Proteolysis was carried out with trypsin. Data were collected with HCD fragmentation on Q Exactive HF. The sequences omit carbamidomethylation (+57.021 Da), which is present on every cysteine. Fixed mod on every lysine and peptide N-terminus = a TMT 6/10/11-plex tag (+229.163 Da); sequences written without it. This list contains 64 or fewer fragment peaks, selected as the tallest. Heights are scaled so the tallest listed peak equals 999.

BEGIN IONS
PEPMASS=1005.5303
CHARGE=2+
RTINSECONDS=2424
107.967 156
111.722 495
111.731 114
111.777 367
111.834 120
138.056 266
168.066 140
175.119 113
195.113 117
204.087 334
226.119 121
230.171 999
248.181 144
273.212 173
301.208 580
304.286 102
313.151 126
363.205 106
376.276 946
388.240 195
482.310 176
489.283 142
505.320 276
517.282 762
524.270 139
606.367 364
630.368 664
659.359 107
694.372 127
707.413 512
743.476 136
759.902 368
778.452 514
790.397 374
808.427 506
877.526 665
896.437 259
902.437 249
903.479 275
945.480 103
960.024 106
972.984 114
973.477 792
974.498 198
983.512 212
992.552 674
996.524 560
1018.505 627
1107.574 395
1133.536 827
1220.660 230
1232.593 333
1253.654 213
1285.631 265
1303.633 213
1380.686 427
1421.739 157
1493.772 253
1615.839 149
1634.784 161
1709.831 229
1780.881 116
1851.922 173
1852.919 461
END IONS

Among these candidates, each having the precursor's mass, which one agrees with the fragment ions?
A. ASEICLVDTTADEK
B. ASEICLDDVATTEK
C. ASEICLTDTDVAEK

Best fit: B

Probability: 99%
Annotation:
230.171 → intact tag
273.212 → a1
301.208 → b1
376.276 → y1
388.240 → b2
489.283 → a3
505.320 → y2
517.282 → b3
606.367 → y3
630.368 → b4
707.413 → y4
778.452 → y5
790.397 → b5
877.526 → y6
903.479 → b6
992.552 → y7
996.524 → prec-H2O++
1018.505 → b7
1107.574 → y8
1133.536 → b8
1220.660 → y9
1285.631 → b10-H2O
1303.633 → b10
1380.686 → y10
1493.772 → y11
1634.784 → b13
Likely interfering peptide: AETGAGEGAPSQPPTVEVASDPQPPPAPEASASASAPPLR (4+, m/z 1006.01): y1 175.119, y4 482.310, b5 659.359, b8 902.437, b9 973.477, y13 1253.654, y15 1421.739, y17 1615.839